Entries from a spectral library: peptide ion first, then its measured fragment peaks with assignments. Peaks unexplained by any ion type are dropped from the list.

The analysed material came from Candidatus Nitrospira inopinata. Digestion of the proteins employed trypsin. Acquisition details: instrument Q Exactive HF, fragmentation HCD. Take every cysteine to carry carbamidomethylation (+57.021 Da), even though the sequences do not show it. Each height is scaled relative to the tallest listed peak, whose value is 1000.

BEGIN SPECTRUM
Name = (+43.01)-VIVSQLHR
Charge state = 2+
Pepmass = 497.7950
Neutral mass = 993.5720
72.082,400 <V immonium>
86.097,1000 <L/I immonium>
101.072,21 <Q immonium>
110.072,84 <H immonium>
112.087,26 <R-NH3 immonium>
115.087,478 <a(1)+>
143.082,574 <b(1)+>
158.093,23 <y(1)-NH3+>
159.113,43 <internal VS-CO>
175.119,371 <y(1)+>
185.165,292 <internal IV-CO>
187.108,40 <internal VS>
213.160,158 <internal IV>
216.098,24 <internal SQ>
228.171,53 <a(2)+>
256.166,448 <b(2)+>
295.152,49 <y(2)-NH3+>
312.178,128 <y(2)+>
320.681,78 <y(5)++>
355.234,61 <b(3)+>
370.215,97 <y(6)++>
425.263,99 <y(3)+>
426.756,36 <y(7)++>
553.322,105 <y(4)+>
622.341,29 <y(5)-H2O+>
623.328,53 <y(5)-NH3+>
640.354,672 <y(5)+>
721.411,23 <y(6)-H2O+>
722.397,37 <y(6)-NH3+>
739.422,556 <y(6)+>
852.506,145 <y(7)+>
END SPECTRUM
Assignment confidence: highly likely, 85%

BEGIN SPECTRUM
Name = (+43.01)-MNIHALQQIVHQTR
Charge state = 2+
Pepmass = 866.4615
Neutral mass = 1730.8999
147.059,64 <a(1)+>
175.054,318 <b(1)+>
175.119,273 <y(1)+>
181.109,62 <internal HA-CO>
209.104,223 <internal HA>
223.156,44 <internal IH-CO>
251.151,65 <internal IH>
276.167,164 <y(2)+>
289.097,807 <b(2)+>
322.188,128 <internal IHA>
365.194,64 <internal NIH>
374.187,198 <a(3)+>
402.182,305 <b(3)+>
404.226,226 <y(3)+>
511.246,113 <a(4)+>
522.213,87 <b(4)-NH3+>
524.258,76 <y(4)-NH3+>
539.240,544 <b(4)+>
541.285,529 <y(4)+>
593.250,68 <b(5)-NH3+>
597.341,62 <y(10)++>
610.278,460 <b(5)+>
640.354,335 <y(5)+>
657.361,92 <y(11)-NH3++>
665.872,507 <y(11)++>
722.414,71 <y(12)++>
722.915,82 <y(12)++ isotope>
723.361,144 <b(6)+>
753.439,219 <y(6)+>
779.437,96 <y(13)++>
851.423,75 <b(7)+>
857.943,173 <prec-NH3++>
881.497,351 <y(7)+>
979.478,81 <b(8)+>
992.531,86 <y(8)-NH3+>
1009.556,564 <y(8)+>
1092.563,83 <b(9)+>
1105.618,63 <y(9)-NH3+>
1122.641,813 <y(9)+>
1176.653,84 <y(10)-NH3+>
1191.641,45 <b(10)+>
1193.677,1000 <y(10)+>
1313.711,64 <y(11)-NH3+>
1330.738,628 <y(11)+>
END SPECTRUM
Assignment confidence: highly likely, 90%

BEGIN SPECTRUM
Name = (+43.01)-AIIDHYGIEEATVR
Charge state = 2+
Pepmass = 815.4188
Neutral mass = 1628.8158
136.076,82 <Y immonium>
173.129,123 <internal TV-CO>
175.119,441 <y(1)+>
200.140,107 <a(2)+>
201.124,93 <internal TV>
225.099,97 <internal DH-CO>
228.135,553 <b(2)+>
253.094,160 <internal DH>
273.135,76 <internal HY-CO>
301.130,106 <internal HY>
341.219,94 <b(3)+>
342.203,67 <internal IID>
366.178,122 <internal IDH>
416.158,80 <internal DHY>
446.273,168 <y(4)+>
565.311,87 <a(5)+>
575.316,165 <y(5)+>
587.798,347 <y(10)++>
593.306,173 <b(5)+>
645.311,141 <y(11)++>
692.842,47 <y(12)-H2O++>
701.854,118 <y(12)++>
704.359,200 <y(6)+>
758.395,94 <y(13)++>
806.905,248 <prec-NH3++>
817.442,94 <y(7)+>
874.465,1000 <y(8)+>
1020.511,55 <y(9)-NH3+>
1037.528,811 <y(9)+>
1174.588,359 <y(10)+>
1289.617,370 <y(11)+>
1402.700,117 <y(12)+>
END SPECTRUM
Assignment confidence: highly likely, 90%